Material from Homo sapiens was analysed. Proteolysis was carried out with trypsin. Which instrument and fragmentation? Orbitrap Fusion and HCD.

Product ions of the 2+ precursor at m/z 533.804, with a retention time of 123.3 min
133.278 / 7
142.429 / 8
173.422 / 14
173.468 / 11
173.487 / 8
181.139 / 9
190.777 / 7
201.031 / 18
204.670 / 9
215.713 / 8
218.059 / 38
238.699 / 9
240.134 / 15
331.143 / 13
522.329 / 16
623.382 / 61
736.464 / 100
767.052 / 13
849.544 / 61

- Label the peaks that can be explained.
  - y1, 181.139
- y4, 522.329
- y5, 623.382
- y6, 736.464
- y7, 849.544
- b2, 218.059
- b3, 331.143

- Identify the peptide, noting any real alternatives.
  GC[Carbamidomethyl]ILTLVER[Label:13C(6)] (0.99)

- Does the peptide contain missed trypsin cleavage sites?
  None were missed.

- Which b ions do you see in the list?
  b2 and b3.

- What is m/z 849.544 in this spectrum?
  At m/z 849.544 the ion is y7, which denotes the last 7 residues (ILTLVER), charge 1+.